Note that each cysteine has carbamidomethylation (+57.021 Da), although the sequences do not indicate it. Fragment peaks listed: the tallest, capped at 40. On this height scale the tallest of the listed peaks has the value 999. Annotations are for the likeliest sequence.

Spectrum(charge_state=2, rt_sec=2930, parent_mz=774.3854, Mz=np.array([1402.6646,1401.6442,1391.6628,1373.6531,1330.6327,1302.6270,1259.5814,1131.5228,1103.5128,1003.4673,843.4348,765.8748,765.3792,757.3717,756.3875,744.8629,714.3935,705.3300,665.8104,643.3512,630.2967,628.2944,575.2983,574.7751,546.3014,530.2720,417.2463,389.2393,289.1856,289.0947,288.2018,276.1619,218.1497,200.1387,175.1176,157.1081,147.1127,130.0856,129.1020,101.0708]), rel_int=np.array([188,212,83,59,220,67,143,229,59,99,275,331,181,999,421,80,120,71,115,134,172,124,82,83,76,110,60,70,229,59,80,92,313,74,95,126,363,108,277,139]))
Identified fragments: imm Q (101.07) | y1-H2O (129.10) | y1-NH3 (130.09) | y1 (147.11) | y2-H2O (200.14) | y2 (218.15) | internal CQ (289.09) | y3 (289.19) | y4 (417.25) | b4 (530.27) | b10++ (630.30) | b5 (643.35) | b11++ (665.81) | y6 (705.33) | b6 (714.39) | parent-H2O++ (765.38) | parent-NH3++ (765.87) | b7 (843.43) | b8 (1003.47) | b9 (1131.52) | b10 (1259.58) | a11 (1302.63) | b11 (1330.63) | y12-H2O (1373.65) | y12 (1391.66) | b12 (1401.64)
First choice: RPFEIAECQQAAK (very strong)
Modifications: only the fixed ones
Elemental formula: C66H106N20O21S
Monoisotopic mass: 1546.7562 Da
Explained intensity: 62%
Measured neutral mass: 1546.756 Da

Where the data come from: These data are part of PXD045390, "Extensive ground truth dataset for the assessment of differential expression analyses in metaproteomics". Digestion was done with trypsin. Instrument: Orbitrap Exploris 480, HCD.